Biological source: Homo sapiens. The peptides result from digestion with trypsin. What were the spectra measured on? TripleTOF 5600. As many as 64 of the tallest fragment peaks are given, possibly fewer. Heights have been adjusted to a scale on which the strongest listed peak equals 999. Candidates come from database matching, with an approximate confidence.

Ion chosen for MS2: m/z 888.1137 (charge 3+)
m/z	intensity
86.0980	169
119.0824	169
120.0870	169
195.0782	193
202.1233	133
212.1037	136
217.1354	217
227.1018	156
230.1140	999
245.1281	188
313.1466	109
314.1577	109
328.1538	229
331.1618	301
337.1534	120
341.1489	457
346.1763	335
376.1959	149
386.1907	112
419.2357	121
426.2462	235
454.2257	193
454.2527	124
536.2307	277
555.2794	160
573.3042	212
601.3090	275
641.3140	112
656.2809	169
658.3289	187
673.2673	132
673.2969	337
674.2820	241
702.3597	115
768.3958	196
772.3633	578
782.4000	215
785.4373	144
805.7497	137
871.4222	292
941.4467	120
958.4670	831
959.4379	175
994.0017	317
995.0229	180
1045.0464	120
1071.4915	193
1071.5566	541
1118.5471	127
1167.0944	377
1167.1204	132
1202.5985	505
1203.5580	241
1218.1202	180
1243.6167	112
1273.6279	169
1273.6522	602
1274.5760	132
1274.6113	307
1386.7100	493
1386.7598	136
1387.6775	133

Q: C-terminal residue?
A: Residue: arginine (R).

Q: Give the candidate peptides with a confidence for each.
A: TQTPFTPENLFLAMLSVVHC[Carbamidomethyl]NSR
Certainty: 99%

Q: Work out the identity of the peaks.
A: y3 +NSR (376.20), y4 +C[Carbamidomethyl] (536.23), y5 +H (673.30), y5^2 (337.15), y6 +V (772.36), y7 +V (871.42), y8 +S (958.47), y9 +L (1071.56), y10 +M (1202.60), y11 +A (1273.63), y12 +L (1386.71), y17^2 (994.00), b2 +TQ (230.11), b3 +T (331.16), y2-NH3 (245.13), y8-NH3 (941.45), b2-H2O (212.10), b3-H2O (313.15), b6-H2O (658.33), a2 (202.12), TPE internal (328.15), PEN internal (341.15), PENLF internal (601.31), imm(L/I) (86.10)